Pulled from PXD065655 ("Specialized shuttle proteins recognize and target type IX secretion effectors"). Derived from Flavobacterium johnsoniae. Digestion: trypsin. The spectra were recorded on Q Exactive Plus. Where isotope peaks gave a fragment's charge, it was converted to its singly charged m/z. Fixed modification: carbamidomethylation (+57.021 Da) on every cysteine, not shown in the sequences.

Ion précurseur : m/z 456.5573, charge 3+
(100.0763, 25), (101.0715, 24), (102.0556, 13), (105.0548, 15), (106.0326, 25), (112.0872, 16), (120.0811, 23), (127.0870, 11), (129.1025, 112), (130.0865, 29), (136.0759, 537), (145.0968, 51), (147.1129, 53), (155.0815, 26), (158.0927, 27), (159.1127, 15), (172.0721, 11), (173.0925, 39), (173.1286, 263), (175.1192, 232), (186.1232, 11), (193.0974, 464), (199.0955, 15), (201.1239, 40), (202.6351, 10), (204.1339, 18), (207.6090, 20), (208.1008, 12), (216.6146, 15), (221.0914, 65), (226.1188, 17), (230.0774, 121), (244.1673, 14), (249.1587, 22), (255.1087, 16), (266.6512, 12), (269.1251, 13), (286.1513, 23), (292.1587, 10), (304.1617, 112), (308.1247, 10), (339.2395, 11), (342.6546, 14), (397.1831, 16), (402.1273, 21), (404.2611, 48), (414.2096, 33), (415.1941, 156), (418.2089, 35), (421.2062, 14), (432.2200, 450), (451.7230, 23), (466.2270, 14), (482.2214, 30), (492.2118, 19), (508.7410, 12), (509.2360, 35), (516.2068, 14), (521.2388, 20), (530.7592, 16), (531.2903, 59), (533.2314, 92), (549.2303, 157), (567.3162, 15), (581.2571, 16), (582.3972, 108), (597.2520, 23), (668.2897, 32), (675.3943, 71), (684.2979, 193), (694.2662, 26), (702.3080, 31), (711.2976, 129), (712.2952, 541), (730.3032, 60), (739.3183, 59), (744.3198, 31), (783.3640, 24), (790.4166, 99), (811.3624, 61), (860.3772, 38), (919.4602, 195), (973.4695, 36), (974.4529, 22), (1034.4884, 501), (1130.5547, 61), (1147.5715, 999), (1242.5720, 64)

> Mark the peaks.
175.1192: y1 +R
404.2611: y3 +TK
202.6351: y3^2+
675.3943: y5 +RD
790.4166: y6 +D
919.4602: y7 +E
1034.4884: y8 +D
1147.5715: y9 +L
221.0914: b2 +GY
533.2314: b9^2+
158.0927: y1-NH3
451.7230: y7-NH3^2+
508.7410: y8-H2O^2+
509.2360: y8-NH3^2+
1130.5547: y9-NH3
193.0974: a2
516.2068: internal DEDR
102.0556: imm(E)
112.0872: imm(R-NH3)
136.0759: imm(Y)

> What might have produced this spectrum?
GYLDEDRDTKR
Reliability: 99%
Other candidates: -

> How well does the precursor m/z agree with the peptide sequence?
Taking 456.5565 as the calculated m/z, the error equals +1.7 ppm.

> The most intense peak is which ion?
m/z 1147.5715, ion y9, the last 9 residues (LDEDRDTKR), charge 1+.

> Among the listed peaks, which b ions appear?
b2 and b9.

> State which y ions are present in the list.
y1, y3, y5, y6, y7, y8 and y9.